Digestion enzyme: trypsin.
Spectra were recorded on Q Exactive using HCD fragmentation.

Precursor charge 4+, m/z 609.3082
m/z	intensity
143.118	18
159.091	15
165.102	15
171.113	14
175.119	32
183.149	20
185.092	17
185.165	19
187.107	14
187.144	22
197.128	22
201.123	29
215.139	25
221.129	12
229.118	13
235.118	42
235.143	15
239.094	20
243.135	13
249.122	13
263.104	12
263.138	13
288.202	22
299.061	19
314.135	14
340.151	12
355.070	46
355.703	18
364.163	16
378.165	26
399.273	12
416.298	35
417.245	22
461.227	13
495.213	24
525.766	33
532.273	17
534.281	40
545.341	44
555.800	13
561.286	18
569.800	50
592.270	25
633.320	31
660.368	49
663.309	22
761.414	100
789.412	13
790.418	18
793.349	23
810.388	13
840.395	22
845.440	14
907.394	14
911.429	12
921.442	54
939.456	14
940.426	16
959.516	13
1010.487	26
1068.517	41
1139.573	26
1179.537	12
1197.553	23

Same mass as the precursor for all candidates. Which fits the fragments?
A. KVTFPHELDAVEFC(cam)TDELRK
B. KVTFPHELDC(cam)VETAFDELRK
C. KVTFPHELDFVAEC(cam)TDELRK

Answer: A (KVTFPHELDAVEFC(cam)TDELRK). The number of matched b and y ions is 11 for A, 5 for B and 8 for C.

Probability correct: 99%
Marked peaks: 761.414: y6; 921.442: y7; 569.800: b10 2+; 660.368: y5; 545.341: y4; 1068.517: y8; 534.281: b9 2+; 416.298: y3; 525.766: b9-NH3 2+; 592.270: int. PHELD; 1197.553: y9; 663.309: int. PHELDA; 561.286: b10-NH3 2+; 355.703: b6 2+; 364.163: int. PHE; 461.227: y7 2+; 1179.537: y9-H2O; 399.273: y3-NH3